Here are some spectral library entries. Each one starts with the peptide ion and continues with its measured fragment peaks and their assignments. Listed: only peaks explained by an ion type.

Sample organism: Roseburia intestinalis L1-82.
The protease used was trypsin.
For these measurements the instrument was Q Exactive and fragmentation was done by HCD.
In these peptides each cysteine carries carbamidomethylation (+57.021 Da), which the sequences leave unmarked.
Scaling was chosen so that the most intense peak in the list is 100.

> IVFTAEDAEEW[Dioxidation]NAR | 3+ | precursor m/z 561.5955
- 120.081(100) "imm F"
- 145.097(11) "TA-CO internal"
- 155.081(7) "TA-H2O internal"
- 158.092(11) "y1-NH3"
- 159.076(11) "DA-CO internal"
- 173.092(24) "TA internal"
- 175.119(37) "y1"
- 185.165(97) "a2"
- 187.071(10) "DA internal"
- 201.087(27) "AE internal"
- 213.160(51) "b2"
- 221.128(21) "FT-CO internal"
- 229.130(7) "y2-NH3"
- 231.113(28) "FT-H2O internal"
- 241.082(12) "EE-H2O internal"
- 245.077(7) "ED internal"
- 246.156(19) "y2"
- 247.144(7) "VF internal"
- 249.123(18) "FT internal"
- 259.092(9) "EE internal"
- 302.134(8) "TAE internal"
- 316.114(21) "AED internal"
- 343.172(15) "y3-NH3"
- 360.199(60) "y3"
- 360.228(7) "b3"
- 417.160(12) "TAED internal"
- 461.275(8) "b4"
- 578.268(11) "y4"
- 689.300(14) "y5-H2O"
- 707.309(15) "y5"
- 776.381(10) "b7"
- 818.342(9) "y6-H2O"
ID confidence: 90%

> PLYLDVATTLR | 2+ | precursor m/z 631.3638
- 136.076(23) "imm Y"
- 143.118(2) "VA-CO internal"
- 171.112(2) "VA internal"
- 175.119(14) "y1"
- 183.149(100) "a2"
- 187.108(1) "DV-CO internal"
- 187.144(2) "TL-CO internal"
- 197.128(1) "TL-H2O internal"
- 201.123(11) "LD-CO internal"
- 211.144(67) "b2"
- 215.103(2) "DV internal"
- 215.138(2) "TL internal"
- 229.118(1) "LD internal"
- 249.160(11) "LY-CO internal"
- 271.176(2) "y2-NH3"
- 277.154(7) "LY internal"
- 286.139(1) "DVA internal"
- 288.203(2) "y2"
- 372.225(1) "y3-NH3"
- 374.207(21) "b3"
- 389.251(1) "y3"
- 392.181(4) "YLD internal"
- 459.296(2) "a4"
- 487.292(2) "b4"
- 490.299(4) "y4"
- 561.335(14) "y5"
- 602.318(4) "b5"
- 660.403(24) "y6"
- 775.430(30) "y7"
- 888.514(27) "y8"
- 1033.568(1) "y9-H2O"
- 1051.578(47) "y9"
- 1164.662(12) "y10"
ID confidence: 99%

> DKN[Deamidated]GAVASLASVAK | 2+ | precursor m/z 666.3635
- 129.102(100) "y1-H2O"
- 130.086(8) "y1-NH3"
- 143.118(2) "AV-CO internal"
- 147.113(16) "y1"
- 171.112(2) "AV internal"
- 200.139(4) "y2-H2O"
- 201.123(4) "y2-NH3"
- 218.150(18) "y2"
- 226.118(46) "b2-H2O"
- 227.102(5) "b2-NH3"
- 228.134(2) "GAV internal"
- 244.093(7) "N[Deamidated]GA internal"
- 244.129(24) "b2"
- 272.160(2) "ASL internal"
- 317.218(4) "y3"
- 341.145(4) "b3-H2O"
- 343.161(4) "N[Deamidated]GAV internal"
- 359.155(11) "b3"
- 404.250(9) "y4"
- 416.177(2) "b4"
- 475.287(7) "y5"
- 487.215(4) "b5"
- 499.248(2) "b11-H2O++"
- 568.270(2) "b6-H2O"
- 586.281(4) "b6"
- 588.371(3) "y6"
- 608.848(8) "y13++"
- 657.359(7) "parent-H2O++"
- 675.402(9) "y7"
- 746.439(17) "y8"
- 845.507(10) "y9"
- 916.544(5) "y10"
- 973.566(11) "y11"
- 997.490(3) "b11-H2O"
- 1070.586(3) "y12-H2O"
- 1071.575(2) "y12-NH3"
- 1088.593(37) "y12"
ID confidence: 99%